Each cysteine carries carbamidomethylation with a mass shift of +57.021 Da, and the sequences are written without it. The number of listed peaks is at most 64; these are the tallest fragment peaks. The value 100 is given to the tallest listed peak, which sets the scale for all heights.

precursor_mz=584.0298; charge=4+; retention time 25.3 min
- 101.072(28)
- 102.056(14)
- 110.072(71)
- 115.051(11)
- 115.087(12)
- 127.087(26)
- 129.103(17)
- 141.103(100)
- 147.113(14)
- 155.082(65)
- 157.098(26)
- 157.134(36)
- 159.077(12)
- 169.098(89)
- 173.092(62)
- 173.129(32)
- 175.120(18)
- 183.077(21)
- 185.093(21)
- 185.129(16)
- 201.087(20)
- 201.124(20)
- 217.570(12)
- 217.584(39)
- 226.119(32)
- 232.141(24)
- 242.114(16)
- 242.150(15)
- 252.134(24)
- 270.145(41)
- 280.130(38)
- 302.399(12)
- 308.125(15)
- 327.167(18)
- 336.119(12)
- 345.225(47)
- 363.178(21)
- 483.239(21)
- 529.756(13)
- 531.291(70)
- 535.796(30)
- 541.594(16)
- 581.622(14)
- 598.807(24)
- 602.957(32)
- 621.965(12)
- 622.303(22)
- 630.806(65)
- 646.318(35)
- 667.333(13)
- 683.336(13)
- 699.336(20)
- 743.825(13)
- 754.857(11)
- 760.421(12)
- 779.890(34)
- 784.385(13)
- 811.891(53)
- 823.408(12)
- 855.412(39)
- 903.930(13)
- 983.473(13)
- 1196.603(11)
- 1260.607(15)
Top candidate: EAPATGPSPQHPQK(gg)M(ox)DGELGR (confidence 99%)
Monoisotopic mass: 2332.0866 Da | Error: +1.5 ppm | Intensity explained: 75% | Bond coverage: 12 of 20 | From protein: Sharpin (SHARPIN, Q9H0F6) | Position in protein: 305-325 | Organism: Homo sapiens | Precursor neutral mass: 2332.090 Da | Order not shown by the fragments: E1-A2, P3-T5, P9-Q10, P12-M15, G17-E18
Peak annotations: 101.072 is imm. Q, 102.056 is a1, 110.072 is imm. H, 127.087 is int(GP-CO), 141.103 is int(AP-CO), 155.082 is int(GP), 157.098 is int(PS-CO), 159.077 is int(TG), 169.098 is int(AP), 173.092 is a2, 175.120 is y1, 183.077 is b2-H2O, 185.093 is int(PS), 201.087 is b2, 226.119 is int(PQ), 232.141 is y2, 242.114 is int(GPS), 270.145 is a3, 280.130 is b3-H2O, 327.167 is int(PATG), 345.225 is y3, 363.178 is int(PQH), 531.291 is y5, 541.594 is y13^3+, 598.807 is y10-CH4SO^2+, 602.957 is y15^3+, 621.965 is y16^3+, 622.303 is y16^3+ isotope, 630.806 is y10^2+, 646.318 is y6, 667.333 is y11-CH4SO^2+, 699.336 is y11^2+, 754.857 is y12-NH3^2+, 779.890 is y13-CH4SO^2+, 811.891 is y13^2+, 823.408 is y14-CH4SO^2+, 855.412 is y14^2+, 903.930 is y15^2+, 1196.603 is y10-CH4SO, 1260.607 is y10

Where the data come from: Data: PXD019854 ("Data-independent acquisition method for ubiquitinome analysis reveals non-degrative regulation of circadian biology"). Taxon: Homo sapiens. Sample conditions: strain: U2OS; material: cells; treatment: MG132 (proteasome inhibitor); dose: 10 µM; time: 4 h; medium: DMEM with 10% fetal bovine serum; extract: diGly (K-ε-GG) antibody enrichment; fraction: pool P2. Cleaved with trypsin. Instrument: Q Exactive (fragmentation by HCD).